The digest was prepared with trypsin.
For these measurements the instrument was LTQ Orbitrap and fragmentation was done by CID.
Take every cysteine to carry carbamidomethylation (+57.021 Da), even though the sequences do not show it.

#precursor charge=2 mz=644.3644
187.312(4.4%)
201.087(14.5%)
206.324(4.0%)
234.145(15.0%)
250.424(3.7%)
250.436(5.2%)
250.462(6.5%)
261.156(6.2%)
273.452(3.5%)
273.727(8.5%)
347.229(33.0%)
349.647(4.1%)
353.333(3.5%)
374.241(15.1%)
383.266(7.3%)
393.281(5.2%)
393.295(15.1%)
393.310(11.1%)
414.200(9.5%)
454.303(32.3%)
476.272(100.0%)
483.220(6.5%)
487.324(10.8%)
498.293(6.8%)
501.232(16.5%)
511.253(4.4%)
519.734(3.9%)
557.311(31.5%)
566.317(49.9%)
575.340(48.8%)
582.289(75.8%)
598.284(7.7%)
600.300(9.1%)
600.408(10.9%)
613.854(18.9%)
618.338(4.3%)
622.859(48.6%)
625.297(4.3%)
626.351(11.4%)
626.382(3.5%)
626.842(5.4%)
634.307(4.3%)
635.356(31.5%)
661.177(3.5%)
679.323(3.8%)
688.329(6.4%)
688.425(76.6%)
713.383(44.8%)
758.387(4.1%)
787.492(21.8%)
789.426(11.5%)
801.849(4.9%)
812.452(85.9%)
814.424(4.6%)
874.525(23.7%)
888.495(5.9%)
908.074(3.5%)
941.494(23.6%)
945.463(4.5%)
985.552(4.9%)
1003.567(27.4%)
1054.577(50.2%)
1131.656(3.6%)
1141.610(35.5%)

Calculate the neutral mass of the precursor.
A neutral mass of 1286.714 Da follows from (m/z − 1.00728) × 2.

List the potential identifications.
[Carbamyl]-LQESVIVEISK, probability 90%

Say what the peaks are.
234.145	y2
347.229	y3
476.272	y4
575.340	y5
688.425	y6
787.492	y7
874.525	y8
1003.567	y9
566.317	y10++
414.200	b3
501.232	b4
600.300	b5
713.383	b6
812.452	b7
941.494	b8
1054.577	b9
1141.610	b10
985.552	y9-H2O
557.311	y10-H2O++
483.220	b4-H2O
582.289	b5-H2O
635.356	precursor-H2O++

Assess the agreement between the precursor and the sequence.
With a calculated m/z of 644.3614, the error comes to +4.7 ppm.